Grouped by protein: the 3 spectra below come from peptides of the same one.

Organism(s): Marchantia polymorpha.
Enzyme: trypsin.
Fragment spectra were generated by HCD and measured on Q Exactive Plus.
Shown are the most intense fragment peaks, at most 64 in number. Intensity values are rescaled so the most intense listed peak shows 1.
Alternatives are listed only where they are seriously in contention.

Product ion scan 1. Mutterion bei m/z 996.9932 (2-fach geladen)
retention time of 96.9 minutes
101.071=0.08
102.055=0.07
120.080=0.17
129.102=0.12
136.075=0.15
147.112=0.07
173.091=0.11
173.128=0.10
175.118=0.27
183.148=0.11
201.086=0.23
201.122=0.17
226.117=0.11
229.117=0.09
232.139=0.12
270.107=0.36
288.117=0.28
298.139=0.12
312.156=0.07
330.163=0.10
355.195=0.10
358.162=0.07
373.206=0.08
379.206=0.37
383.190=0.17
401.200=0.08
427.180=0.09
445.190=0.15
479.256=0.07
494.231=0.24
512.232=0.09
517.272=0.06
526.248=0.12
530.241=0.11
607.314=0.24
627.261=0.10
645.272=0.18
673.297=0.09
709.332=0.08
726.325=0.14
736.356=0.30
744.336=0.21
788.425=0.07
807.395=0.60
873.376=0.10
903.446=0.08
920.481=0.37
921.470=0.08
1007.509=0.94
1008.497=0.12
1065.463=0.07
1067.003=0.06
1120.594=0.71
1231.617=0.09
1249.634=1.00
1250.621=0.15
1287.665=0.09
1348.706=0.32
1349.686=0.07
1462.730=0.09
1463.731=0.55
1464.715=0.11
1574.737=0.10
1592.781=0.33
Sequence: AESLEDVELSLAELDFGR - 0.99
Ion assignments: y11+ 1249.63 | y9+ 1007.51 | y10+ 1120.59 | y7+ 807.40 | y13+ 1463.73 | y3+ 379.21 | y8+ 920.48 | b3-H2O+ 270.11 | y14+ 1592.78 | y12+ 1348.71 | y6+ 736.36 | b3+ 288.12 | y1+ 175.12 | y4+ 494.23 | y5+ 607.31 | b2+ 201.09 | b7+ 744.34 | b6+ 645.27 | Imm-F 120.08 | internal-SL 201.12 | b4-H2O+ 383.19 | internal-SLED 445.19 | b7-H2O+ 726.33 | y2+ 232.14 | b5+ 530.24 | a2+ 173.09 | internal-ESL 330.16 | internal-SL-CO 173.13 | b6-H2O+ 627.26 | b8+ 873.38 | b5-H2O+ 512.23 | internal-VE 229.12 | y11-H2O+ 1231.62 | b4+ 401.20 | a4+ 373.21 | y8-NH3+ 903.45 | internal-LED 358.16 | internal-ESL-H2O 312.16 | Imm-E 102.06

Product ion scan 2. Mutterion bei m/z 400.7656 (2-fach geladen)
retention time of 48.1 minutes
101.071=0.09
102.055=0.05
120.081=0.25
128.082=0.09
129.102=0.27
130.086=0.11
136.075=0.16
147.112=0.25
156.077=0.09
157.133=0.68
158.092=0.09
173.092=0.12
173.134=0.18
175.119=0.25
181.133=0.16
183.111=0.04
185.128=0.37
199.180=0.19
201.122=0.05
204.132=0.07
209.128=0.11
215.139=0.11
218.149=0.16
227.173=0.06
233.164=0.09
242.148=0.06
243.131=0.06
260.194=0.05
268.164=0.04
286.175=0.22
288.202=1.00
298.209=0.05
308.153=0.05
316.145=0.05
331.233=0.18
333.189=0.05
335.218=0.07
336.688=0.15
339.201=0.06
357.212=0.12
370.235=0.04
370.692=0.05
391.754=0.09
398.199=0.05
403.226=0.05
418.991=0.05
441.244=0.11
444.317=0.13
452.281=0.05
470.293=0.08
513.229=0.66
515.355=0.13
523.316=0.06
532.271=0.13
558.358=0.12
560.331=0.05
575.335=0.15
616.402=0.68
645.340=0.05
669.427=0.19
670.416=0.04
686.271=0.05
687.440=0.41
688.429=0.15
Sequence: LATALLAK - 0.99
Ion assignments: y6+ 616.40 | a2+ 157.13 | y7+ 687.44 | b2+ 185.13 | y1-H2O+ 129.10 | y1+ 147.11 | b3+ 286.18 | y7-H2O+ 669.43 | internal-LL-CO 199.18 | y3+ 331.23 | y2+ 218.15 | y4+ 444.32 | y5+ 515.36 | internal-AT 173.09 | b4+ 357.21 | y1-NH3+ 130.09 | b5+ 470.29 | y7-H2O++ 335.22 | b4-H2O+ 339.20 | internal-LL 227.17 | b5-H2O+ 452.28 | internal-ALL 298.21 | y2-NH3+ 201.12 | b3-H2O+ 268.16 | y7-NH3+ 670.42

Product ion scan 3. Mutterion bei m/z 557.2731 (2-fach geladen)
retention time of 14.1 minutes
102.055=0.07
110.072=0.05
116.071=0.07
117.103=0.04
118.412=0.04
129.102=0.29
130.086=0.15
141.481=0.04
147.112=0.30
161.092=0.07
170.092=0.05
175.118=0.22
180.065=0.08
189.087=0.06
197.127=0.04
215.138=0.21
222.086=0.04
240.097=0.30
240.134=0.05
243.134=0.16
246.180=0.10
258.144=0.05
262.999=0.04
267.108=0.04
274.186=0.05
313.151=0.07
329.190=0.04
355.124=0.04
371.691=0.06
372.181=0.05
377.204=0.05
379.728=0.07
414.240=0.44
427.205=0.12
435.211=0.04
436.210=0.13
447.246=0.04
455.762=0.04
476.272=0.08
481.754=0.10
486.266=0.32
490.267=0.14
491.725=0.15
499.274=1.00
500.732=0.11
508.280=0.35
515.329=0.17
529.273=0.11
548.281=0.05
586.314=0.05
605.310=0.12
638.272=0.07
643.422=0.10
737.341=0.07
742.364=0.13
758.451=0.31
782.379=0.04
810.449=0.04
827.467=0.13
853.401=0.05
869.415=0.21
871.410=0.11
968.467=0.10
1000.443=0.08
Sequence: LEEHEVTEK - 0.99
Ion assignments: y1+ 147.11 | y1-H2O+ 129.10 | a2+ 215.14 | b2+ 243.13 | y8-H2O++ 491.73 | y1-NH3+ 130.09 | y6+ 742.36 | y7++ 436.21 | y5+ 605.31 | y7-H2O++ 427.21 | y7+ 871.41 | y8++ 500.73 | y4+ 476.27 | y8+ 1000.44 | Imm-E 102.06 | b5+ 638.27 | b6+ 737.34 | y6++ 371.69 | b3+ 372.18 | y7-H2O+ 853.40 | y3+ 377.20 | y2-H2O+ 258.14 | Imm-H 110.07

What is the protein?
N-acetyltransferase domain-containing protein (AXG93_1952s1120, A0A176WNW5).

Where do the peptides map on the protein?
LATALLAK (31-38), LEEHEVTEK (282-290), AESLEDVELSLAELDFGR (614-631).

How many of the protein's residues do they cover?
They account for 35 of the protein's 1014 residues (3%).